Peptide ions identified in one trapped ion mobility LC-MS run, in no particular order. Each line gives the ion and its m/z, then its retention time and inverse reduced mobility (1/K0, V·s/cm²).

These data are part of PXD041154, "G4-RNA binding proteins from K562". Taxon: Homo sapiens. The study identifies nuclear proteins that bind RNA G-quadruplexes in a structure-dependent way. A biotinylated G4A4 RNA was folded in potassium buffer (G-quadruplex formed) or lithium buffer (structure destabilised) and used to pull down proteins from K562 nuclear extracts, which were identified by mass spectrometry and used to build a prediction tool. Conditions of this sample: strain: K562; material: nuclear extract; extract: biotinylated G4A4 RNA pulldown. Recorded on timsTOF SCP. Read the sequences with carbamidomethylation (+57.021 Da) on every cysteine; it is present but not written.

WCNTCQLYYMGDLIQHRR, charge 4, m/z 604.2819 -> 1/K0 0.813, RT 30.5 min
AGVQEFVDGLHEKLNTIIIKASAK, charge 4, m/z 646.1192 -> 1/K0 0.865, RT 41.5 min
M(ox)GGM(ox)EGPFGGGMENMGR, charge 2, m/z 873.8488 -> 1/K0 1.027, RT 24.2 min
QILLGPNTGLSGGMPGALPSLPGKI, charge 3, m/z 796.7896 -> 1/K0 1.077, RT 40.8 min
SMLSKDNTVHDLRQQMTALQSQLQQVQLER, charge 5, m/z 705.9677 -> 1/K0 0.897, RT 36.0 min
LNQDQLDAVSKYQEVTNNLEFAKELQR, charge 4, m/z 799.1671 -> 1/K0 0.930, RT 34.0 min
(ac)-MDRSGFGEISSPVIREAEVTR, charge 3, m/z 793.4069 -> 1/K0 0.996, RT 31.4 min
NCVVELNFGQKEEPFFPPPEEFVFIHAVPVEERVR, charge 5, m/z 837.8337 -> 1/K0 1.065, RT 41.4 min
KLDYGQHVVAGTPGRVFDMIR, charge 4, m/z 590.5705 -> 1/K0 0.911, RT 27.1 min
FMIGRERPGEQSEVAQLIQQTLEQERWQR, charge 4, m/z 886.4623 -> 1/K0 1.004, RT 38.1 min
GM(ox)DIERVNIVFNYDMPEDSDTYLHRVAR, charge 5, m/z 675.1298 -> 1/K0 0.931, RT 30.8 min
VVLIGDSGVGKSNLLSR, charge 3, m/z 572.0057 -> 1/K0 0.887, RT 25.4 min
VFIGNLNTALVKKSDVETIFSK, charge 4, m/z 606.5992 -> 1/K0 0.885, RT 32.6 min
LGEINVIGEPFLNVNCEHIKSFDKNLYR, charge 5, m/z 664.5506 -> 1/K0 0.908, RT 33.7 min
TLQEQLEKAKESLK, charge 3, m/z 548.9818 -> 1/K0 0.827, RT 24.5 min
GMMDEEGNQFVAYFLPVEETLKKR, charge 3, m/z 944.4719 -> 1/K0 1.000, RT 42.2 min
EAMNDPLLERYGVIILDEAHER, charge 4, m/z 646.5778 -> 1/K0 0.889, RT 39.1 min
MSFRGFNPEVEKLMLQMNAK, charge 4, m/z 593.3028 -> 1/K0 0.853, RT 35.4 min
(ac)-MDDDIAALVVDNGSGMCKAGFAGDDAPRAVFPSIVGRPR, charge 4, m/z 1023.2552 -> 1/K0 1.204, RT 41.5 min
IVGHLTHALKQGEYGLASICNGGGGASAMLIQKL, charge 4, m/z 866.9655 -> 1/K0 1.088, RT 32.2 min
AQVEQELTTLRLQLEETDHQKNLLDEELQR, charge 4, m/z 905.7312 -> 1/K0 1.018, RT 36.6 min
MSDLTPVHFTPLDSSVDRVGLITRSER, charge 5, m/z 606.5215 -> 1/K0 0.898, RT 30.7 min
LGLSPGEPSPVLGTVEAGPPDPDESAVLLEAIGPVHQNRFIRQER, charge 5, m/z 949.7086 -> 1/K0 1.109, RT 37.9 min
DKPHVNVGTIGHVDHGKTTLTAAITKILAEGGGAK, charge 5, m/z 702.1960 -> 1/K0 0.986, RT 30.2 min
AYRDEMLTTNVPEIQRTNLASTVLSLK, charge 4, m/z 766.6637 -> 1/K0 1.009, RT 34.2 min
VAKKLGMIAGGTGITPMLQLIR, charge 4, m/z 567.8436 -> 1/K0 0.892, RT 33.8 min
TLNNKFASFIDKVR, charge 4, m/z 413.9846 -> 1/K0 0.749, RT 27.2 min
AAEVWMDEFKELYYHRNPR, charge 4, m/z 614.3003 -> 1/K0 0.827, RT 33.5 min
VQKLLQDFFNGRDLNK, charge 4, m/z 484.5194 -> 1/K0 0.783, RT 29.9 min
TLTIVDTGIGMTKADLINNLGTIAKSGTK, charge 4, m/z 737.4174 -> 1/K0 0.972, RT 39.8 min
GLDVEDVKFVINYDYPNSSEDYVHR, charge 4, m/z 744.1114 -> 1/K0 0.963, RT 34.0 min
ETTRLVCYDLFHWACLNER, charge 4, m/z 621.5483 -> 1/K0 0.839, RT 36.2 min